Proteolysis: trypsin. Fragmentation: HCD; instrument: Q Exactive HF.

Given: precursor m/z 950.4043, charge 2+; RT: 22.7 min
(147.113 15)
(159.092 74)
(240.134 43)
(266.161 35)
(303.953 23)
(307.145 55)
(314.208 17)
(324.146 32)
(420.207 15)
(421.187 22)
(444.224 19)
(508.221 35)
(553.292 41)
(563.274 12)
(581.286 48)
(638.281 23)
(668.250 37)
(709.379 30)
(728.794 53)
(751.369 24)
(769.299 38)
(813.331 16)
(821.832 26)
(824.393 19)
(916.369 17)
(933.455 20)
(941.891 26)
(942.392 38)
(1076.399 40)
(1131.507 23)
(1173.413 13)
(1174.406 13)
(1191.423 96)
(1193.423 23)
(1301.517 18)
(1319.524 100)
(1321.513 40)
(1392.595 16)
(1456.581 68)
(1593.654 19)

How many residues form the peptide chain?
15 residues.

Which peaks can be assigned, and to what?
1319.524 y10 | 1191.423 y9 | 159.092 W immonium | 1456.581 y11 | 307.145 y2 | 728.794 y11^2+ | 581.286 b5 | 240.134 b3-H2O | 553.292 a5 | 1076.399 y8 | 769.299 y6 | 942.392 precursor-NH3^2+ isotope | 668.250 y5 | 266.161 internal HK | 508.221 y4 | 324.146 internal WH | 709.379 b6 | 821.832 y12^2+ | 941.891 precursor-NH3^2+ | 1131.507 b9 | 421.187 y3 | 1593.654 b13 | 444.224 b4 | 1301.517 y10-H2O | 916.369 y7 | 1392.595 b11 | 813.331 y12-NH3^2+ | 147.113 y1 | 1174.406 y9-NH3 | 1173.413 y9-H2O | 563.274 b5-H2O

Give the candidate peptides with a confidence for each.
GTVWHKDC[+57.0215]FTC[+57.0215]SNC[+57.0215]K (prob. 0.99)

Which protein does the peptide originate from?
Four and a half LIM domains protein 1 (Fhl1, P97447), residues 119 to 133.

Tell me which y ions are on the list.
y1, y2, y3, y4, y5, y6, y7, y8, y9, y10, y11 and y12.

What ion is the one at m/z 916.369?
That's y7 at m/z 916.369, in other words the last 7 residues (FTCSNCK), charge 1+.

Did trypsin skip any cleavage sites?
1 skipped, after K6.